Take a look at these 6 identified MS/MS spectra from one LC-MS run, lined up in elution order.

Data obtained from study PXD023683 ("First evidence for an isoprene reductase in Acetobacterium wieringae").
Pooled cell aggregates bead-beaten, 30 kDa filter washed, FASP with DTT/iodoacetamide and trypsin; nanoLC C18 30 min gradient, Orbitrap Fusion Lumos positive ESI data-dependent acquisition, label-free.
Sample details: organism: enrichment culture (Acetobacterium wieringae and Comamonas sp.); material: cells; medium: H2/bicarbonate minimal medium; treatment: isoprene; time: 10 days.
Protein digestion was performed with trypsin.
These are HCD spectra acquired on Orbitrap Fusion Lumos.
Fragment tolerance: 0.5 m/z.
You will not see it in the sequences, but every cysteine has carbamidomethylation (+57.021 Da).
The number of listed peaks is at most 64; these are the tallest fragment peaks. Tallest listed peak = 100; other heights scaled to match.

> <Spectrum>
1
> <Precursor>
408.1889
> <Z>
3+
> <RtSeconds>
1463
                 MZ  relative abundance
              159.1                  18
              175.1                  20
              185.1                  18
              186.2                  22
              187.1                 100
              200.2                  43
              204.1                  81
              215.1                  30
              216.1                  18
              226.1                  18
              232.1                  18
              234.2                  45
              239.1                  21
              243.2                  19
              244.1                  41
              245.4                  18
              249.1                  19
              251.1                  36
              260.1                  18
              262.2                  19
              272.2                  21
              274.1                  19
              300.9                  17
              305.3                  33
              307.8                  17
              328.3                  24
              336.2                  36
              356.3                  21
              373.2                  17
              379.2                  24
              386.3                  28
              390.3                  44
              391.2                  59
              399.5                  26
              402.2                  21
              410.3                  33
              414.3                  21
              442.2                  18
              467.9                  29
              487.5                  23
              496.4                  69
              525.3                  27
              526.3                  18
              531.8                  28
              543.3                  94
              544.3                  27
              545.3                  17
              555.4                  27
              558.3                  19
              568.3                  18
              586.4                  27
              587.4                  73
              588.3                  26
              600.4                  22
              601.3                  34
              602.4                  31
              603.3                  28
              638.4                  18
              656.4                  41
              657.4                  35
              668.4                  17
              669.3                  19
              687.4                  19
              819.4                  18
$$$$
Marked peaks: {"234.2": "y2", "305.3": "y3", "543.3": "y5", "272.2": "y5^2", "656.4": "y6", "819.4": "y7", "410.3": "y7^2", "467.9": "y8^2", "496.4": "y9^2", "531.8": "y10^2", "232.1": "b2", "204.1": "a2", "544.3": "y5 M+1"}
Top candidate: CAGDYLHTASK [0.99]
PTMs: only the fixed ones | Molecular formula: C51H79N15O18S | Order not shown by the fragments: H7-T8, S10-K11

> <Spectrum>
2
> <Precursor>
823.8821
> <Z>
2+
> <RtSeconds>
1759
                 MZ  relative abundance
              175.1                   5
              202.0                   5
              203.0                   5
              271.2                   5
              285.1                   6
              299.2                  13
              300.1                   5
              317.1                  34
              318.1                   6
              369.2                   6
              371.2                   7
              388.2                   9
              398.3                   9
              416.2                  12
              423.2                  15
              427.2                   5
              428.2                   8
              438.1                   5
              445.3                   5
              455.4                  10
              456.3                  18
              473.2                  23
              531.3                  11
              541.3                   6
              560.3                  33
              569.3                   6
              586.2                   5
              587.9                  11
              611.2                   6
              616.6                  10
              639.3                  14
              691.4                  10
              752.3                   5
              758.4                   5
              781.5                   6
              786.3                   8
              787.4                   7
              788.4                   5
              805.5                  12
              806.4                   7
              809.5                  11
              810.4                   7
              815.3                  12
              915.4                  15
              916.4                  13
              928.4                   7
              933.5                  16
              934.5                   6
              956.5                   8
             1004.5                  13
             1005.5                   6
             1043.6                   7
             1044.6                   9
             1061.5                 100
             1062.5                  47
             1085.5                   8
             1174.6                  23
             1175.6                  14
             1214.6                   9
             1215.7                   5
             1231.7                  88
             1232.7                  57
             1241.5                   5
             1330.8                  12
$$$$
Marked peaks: {"423.2": "y3", "560.3": "y4", "691.4": "y5", "805.5": "y6", "933.5": "y7", "1004.5": "y8", "1061.5": "y9", "531.3": "y9^2", "1174.6": "y10", "587.9": "y10^2", "1231.7": "y11", "616.6": "y11^2", "1330.8": "y12", "203.0": "b2", "317.1": "b3", "416.2": "b4", "473.2": "b5", "586.2": "b6", "956.5": "b10", "915.4": "y7-H2O", "1043.6": "y9-H2O", "1044.6": "y9-NH3", "1214.6": "y11-NH3", "299.2": "b3-H2O", "398.3": "b4-H2O", "455.4": "b5-H2O", "456.3": "b5-NH3", "569.3": "b6-NH3", "175.1": "a2", "388.2": "a4", "445.3": "a5", "928.4": "a10", "806.4": "y6 M+1", "934.5": "y7 M+1", "1005.5": "y8 M+1", "1062.5": "y9 M+1", "1175.6": "y10 M+1", "1215.7": "y11-NH3 M+1", "1232.7": "y11 M+1"}
Top candidate: DSNVGIGAQNMHFEK [0.99]
PTMs: none | Molecular formula: C69H107N21O24S | Order not shown by the fragments: D1-S2, F13-K15

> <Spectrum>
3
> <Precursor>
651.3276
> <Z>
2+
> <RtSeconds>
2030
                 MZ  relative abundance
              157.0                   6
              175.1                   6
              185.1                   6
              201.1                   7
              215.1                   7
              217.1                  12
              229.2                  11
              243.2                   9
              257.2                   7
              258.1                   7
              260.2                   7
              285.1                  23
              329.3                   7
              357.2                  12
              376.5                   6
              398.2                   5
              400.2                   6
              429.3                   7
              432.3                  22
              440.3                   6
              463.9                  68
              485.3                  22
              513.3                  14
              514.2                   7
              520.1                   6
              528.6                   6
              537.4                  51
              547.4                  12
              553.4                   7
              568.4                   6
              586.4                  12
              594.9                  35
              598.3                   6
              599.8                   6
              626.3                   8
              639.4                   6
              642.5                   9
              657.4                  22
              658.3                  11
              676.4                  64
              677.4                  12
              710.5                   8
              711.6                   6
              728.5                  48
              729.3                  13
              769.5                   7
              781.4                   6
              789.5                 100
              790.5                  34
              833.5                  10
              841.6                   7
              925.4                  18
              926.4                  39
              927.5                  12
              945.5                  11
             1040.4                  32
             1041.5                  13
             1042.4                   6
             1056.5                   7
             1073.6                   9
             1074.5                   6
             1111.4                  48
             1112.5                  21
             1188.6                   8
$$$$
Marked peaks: {"175.1": "y1", "432.3": "y4", "547.4": "y5", "676.4": "y6", "789.5": "y7", "926.4": "y8", "463.9": "y8^2", "1073.6": "y9", "537.4": "y9^2", "1188.6": "y10", "594.9": "y10^2", "229.2": "b2", "513.3": "b4", "626.3": "b5", "215.1": "y2-NH3", "1056.5": "y9-NH3", "201.1": "a2", "485.3": "a4", "598.3": "a5", "642.5": "precursor-H2O^2", "677.4": "y6 M+1", "790.5": "y7 M+1", "927.5": "y8 M+1", "1074.5": "y9 M+1"}
Top candidate: IDFHLEDSLGR [0.99]
PTMs: none | Molecular formula: C57H88N16O19 | Order not shown by the fragments: S8-G10

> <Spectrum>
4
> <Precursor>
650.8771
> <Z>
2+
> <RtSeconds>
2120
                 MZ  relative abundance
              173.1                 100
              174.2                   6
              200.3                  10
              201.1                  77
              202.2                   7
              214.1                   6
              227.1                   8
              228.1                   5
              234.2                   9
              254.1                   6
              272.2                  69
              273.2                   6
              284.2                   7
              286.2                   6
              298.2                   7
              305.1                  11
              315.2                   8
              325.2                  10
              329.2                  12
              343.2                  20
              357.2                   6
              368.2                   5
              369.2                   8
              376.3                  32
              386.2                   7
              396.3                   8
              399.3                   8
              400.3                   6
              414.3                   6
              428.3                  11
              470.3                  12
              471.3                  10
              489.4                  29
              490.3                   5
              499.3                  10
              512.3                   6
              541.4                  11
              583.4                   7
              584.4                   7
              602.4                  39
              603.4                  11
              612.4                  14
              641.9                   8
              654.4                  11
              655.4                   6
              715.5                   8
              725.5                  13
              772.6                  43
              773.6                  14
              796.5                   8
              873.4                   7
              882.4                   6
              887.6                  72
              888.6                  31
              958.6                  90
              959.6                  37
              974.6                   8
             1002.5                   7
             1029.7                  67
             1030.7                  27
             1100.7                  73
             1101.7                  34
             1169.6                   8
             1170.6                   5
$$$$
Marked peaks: {"234.2": "y2", "305.1": "y3", "376.3": "y4", "489.4": "y5", "602.4": "y6", "715.5": "y7", "772.6": "y8", "887.6": "y9", "958.6": "y10", "1029.7": "y11", "1100.7": "y12", "201.1": "b2", "272.2": "b3", "343.2": "b4", "414.3": "b5", "254.1": "b3-H2O", "325.2": "b4-H2O", "396.3": "b5-H2O", "512.3": "b6-NH3", "173.1": "a2", "315.2": "a4", "386.2": "a5", "641.9": "precursor-H2O^2", "490.3": "y5 M+1", "603.4": "y6 M+1", "773.6": "y8 M+1", "888.6": "y9 M+1", "959.6": "y10 M+1", "1030.7": "y11 M+1", "1101.7": "y12 M+1"}
Top candidate: SLAAADGIIIAASK [0.99]
PTMs: none | Molecular formula: C57H101N15O19 | Order not shown by the fragments: S1-L2, S13-K14

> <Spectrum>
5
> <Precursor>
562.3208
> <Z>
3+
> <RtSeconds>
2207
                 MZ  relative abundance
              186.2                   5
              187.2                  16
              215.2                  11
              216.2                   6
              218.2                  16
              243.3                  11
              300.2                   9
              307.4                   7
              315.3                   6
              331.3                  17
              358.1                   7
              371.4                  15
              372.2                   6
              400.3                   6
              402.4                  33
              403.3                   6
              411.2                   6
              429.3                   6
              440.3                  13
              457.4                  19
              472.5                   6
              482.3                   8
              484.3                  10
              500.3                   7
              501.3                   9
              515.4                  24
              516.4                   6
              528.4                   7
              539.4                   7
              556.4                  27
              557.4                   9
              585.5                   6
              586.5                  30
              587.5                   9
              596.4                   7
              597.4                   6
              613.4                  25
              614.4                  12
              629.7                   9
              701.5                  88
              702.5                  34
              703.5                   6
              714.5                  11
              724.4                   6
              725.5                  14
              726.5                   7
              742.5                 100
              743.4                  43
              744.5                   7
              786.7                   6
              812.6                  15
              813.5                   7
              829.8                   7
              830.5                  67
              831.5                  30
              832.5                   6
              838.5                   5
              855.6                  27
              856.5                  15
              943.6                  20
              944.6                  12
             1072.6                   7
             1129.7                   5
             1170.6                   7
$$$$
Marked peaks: {"218.2": "y2", "331.3": "y3", "402.4": "y4", "515.4": "y5", "586.5": "y6", "701.5": "y7", "830.5": "y8", "943.6": "y9", "472.5": "y9^2", "1072.6": "y10", "1129.7": "y11", "457.4": "b4", "556.4": "b5", "613.4": "b6", "307.4": "b6^2", "742.5": "b7", "855.6": "b8", "1170.6": "b11", "812.6": "y8-H2O", "440.3": "b4-NH3", "539.4": "b5-NH3", "596.4": "b6-NH3", "724.4": "b7-H2O", "838.5": "b8-NH3", "315.3": "a3", "714.5": "a7", "725.5": "b7-NH3 or b14-H2O^2", "403.3": "y4 M+1", "516.4": "y5 M+1", "557.4": "b5 M+1", "587.5": "y6 M+1", "614.4": "b6 M+1", "702.5": "y7 M+1", "743.4": "b7 M+1", "831.5": "y8 M+1", "856.5": "b8 M+1", "944.6": "y9 M+1"}
Top candidate: KITNVGELEDALALAK [0.99]
PTMs: none | Molecular formula: C74H129N19O25 | Order not shown by the fragments: K1-N4, A15-K16

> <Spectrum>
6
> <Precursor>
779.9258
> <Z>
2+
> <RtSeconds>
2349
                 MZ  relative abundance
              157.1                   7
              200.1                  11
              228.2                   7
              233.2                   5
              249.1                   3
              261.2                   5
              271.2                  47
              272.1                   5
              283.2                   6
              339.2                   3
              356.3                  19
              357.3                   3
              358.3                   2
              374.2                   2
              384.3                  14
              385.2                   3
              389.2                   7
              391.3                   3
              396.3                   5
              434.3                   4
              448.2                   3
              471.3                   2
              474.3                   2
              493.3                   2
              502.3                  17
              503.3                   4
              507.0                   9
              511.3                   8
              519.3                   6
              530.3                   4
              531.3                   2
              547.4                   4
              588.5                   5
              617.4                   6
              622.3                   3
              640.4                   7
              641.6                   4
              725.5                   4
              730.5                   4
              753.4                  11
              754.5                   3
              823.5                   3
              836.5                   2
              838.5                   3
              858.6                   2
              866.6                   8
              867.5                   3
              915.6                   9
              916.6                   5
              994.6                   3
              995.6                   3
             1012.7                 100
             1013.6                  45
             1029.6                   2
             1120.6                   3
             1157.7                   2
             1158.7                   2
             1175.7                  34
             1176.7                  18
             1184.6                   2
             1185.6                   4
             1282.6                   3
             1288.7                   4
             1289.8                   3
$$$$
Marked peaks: {"502.3": "y4", "617.4": "y5", "730.5": "y6", "858.6": "y7", "915.6": "y8", "1012.7": "y9", "507.0": "y9^2", "1175.7": "y10", "588.5": "y10^2", "1288.7": "y11", "157.1": "b2", "271.2": "b3", "384.3": "b4", "547.4": "b5", "994.6": "y9-H2O", "1157.7": "y10-H2O", "530.3": "b5-NH3", "1282.6": "b12-NH3", "519.3": "a5", "1029.6": "a10", "356.3": "a4 or y3-NH3", "385.2": "b4 M+1", "503.3": "y4 M+1", "916.6": "y8 M+1", "1013.6": "y9 M+1", "1176.7": "y10 M+1", "1289.8": "y11 M+1"}
Top candidate: GVNIYPGQIDELLK [0.99]
PTMs: none | Molecular formula: C71H115N17O22 | Order not shown by the fragments: G1-V2, E11-K14